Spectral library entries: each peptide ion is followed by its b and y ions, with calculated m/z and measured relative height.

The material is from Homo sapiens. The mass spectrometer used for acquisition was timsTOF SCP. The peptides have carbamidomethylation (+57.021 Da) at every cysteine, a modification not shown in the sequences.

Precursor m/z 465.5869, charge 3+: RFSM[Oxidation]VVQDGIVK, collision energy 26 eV
391.209	46	b3
416.287	33	y4
531.314	88	y5
538.244	61	b4
546.292	76	y10²⁺
637.313	100	b5
659.372	57	y6
758.441	51	y7

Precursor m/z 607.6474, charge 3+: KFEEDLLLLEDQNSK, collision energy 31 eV
348.188	35	y3
438.229	42	b7²⁺
476.246	80	y4
591.273	60	y5
649.283	47	b5
720.316	100	y6
762.367	49	b6
833.400	46	y7
875.451	48	b7
946.484	34	y8
988.535	44	b8
1059.568	35	y9

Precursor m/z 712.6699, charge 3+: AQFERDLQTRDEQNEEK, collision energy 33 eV
276.155	52	y2
405.198	49	y3
476.214	33	b4
494.746	97	b8²⁺
519.241	41	y4
647.299	40	y5
680.834	86	b11²⁺
695.334	24	y11²⁺
747.342	42	b6
752.847	52	y12²⁺
860.426	95	b7
866.406	96	b14²⁺
930.927	87	b15²⁺
968.953	58	y15²⁺
995.448	100	b16²⁺

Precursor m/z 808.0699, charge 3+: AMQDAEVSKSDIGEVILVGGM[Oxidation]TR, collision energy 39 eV
331.143	10	b3
431.744	49	y8²⁺
446.170	21	b4
480.223	15	y4
480.726	4	b9²⁺
517.208	15	b5
537.245	100	y5
636.313	40	y6
638.298	36	b12²⁺
646.250	8	b6
666.809	28	b13²⁺
731.330	49	b14²⁺
745.319	11	b7
749.397	47	y7
780.864	22	b15²⁺
795.930	15	y15²⁺
832.351	12	b8
837.406	18	b16²⁺
862.482	31	y8
888.980	19	y17²⁺
893.948	12	b17²⁺
953.501	18	y18²⁺
961.550	19	y9
989.020	11	y19²⁺
1046.533	16	y20²⁺
1147.614	21	y11
1162.505	9	b11
1275.589	8	b12
1461.653	9	b14

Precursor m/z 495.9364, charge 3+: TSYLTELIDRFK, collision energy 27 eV
147.113	6	y1
460.764	8	y7²⁺
511.287	58	y8²⁺
565.309	100	y4
567.830	41	y9²⁺
649.361	72	y10²⁺
678.393	45	y5
695.325	64	b6
791.477	48	y6
920.520	32	y7
1021.568	64	y8
1134.652	60	y9

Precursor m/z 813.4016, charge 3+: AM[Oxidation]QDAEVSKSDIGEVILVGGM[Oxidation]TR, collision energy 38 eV
219.080	40	b2
276.167	42	y2
347.138	22	b3
375.202	32	y7²⁺
423.202	11	y3
431.744	30	y8²⁺
462.165	26	b4
480.223	26	y4
488.724	16	b9²⁺
533.202	35	b5
537.245	100	y5
545.800	40	y10²⁺
589.753	48	b11²⁺
636.313	89	y6
646.295	31	b12²⁺
662.245	34	b6
674.806	26	b13²⁺
739.327	37	b14²⁺
749.397	68	y7
761.313	27	b7
788.862	30	b15²⁺
845.404	42	b16²⁺
848.345	40	b8
862.482	23	y8
888.980	24	y17²⁺
901.946	26	b17²⁺
951.480	51	b18²⁺
953.501	25	y18²⁺
961.550	16	y9
989.020	68	y19²⁺
1046.533	27	y20²⁺
1063.472	16	b10
1110.562	34	y21²⁺
1147.614	37	y11
1178.499	25	b11
1260.698	19	y12
1576.716	22	b15

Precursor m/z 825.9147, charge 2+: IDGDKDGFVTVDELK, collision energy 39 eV
229.118	43	b2
260.197	51	y2
389.239	20	y3
401.167	62	b4
504.266	40	y4
529.262	38	b5
603.335	36	y5
644.289	100	b6
701.310	69	b7
704.383	60	y6
803.451	24	y7
848.378	55	b8
947.447	53	b9
950.519	17	y8
1007.541	34	y9
1048.495	23	b10
1122.568	15	y10
1391.633	24	b13

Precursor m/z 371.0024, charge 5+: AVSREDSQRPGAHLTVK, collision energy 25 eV
246.181	62	y2
299.190	60	y5²⁺
347.229	34	y3
373.177	35	b7²⁺
411.745	93	y8²⁺
414.246	53	b4
460.313	91	y4
592.294	100	b11²⁺
597.372	48	y5
627.813	90	b12²⁺
654.855	59	y12²⁺
668.409	33	y6
719.376	47	y13²⁺
822.483	38	y8
873.406	55	b8

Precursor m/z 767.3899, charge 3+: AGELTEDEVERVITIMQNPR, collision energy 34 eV
258.108	81	b3
472.240	45	b5
716.310	26	b7
758.398	43	y6
771.886	81	b14²⁺
792.930	93	y13²⁺
850.443	100	y14²⁺
965.489	55	y16²⁺
1086.552	48	y18²⁺

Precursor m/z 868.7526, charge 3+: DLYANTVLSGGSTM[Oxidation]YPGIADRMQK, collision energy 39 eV
392.182	72	b3
463.219	18	b4
508.271	63	y9²⁺
577.262	55	b5
678.309	33	b6
748.377	22	y6
757.361	58	y13²⁺
777.378	91	b7
785.871	51	y14²⁺
814.382	100	y15²⁺
857.898	63	y16²⁺
914.440	51	y17²⁺
1015.535	42	y9
1071.520	47	y20²⁺
1107.038	40	y21²⁺
1188.570	42	y22²⁺

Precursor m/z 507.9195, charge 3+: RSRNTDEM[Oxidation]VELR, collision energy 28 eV
288.203	69	y2
308.170	100	b5²⁺
365.683	75	b6²⁺
417.246	81	y3
430.204	62	b7²⁺
503.722	99	b8²⁺
516.314	71	y4
553.256	40	b9²⁺
617.778	71	b10²⁺
663.349	39	y5
683.325	54	y11²⁺
792.392	19	y6
1008.467	51	y8

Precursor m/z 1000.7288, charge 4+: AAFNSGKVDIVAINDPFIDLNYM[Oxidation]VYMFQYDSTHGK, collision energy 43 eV
442.241	67	y4
548.246	36	b6
551.798	67	b11²⁺
587.317	100	b12²⁺
644.300	32	y6
676.341	47	b7
775.410	27	b8
880.454	62	b17²⁺
890.437	33	b9
935.422	26	y8
1003.521	42	b10
1064.461	14	y17²⁺
1102.589	27	b11
1121.003	46	y18²⁺
1173.626	25	b12
1243.064	34	y20²⁺

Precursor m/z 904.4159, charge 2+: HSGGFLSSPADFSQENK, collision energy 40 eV
225.098	100	b2
261.156	43	y2
390.198	46	y3
486.210	64	b5
599.294	59	b6
605.289	74	y5
686.326	69	b7
752.357	54	y6
773.358	63	b8
867.384	67	y7
870.410	58	b9
1035.474	48	y9
1203.543	15	b12
1209.538	45	y11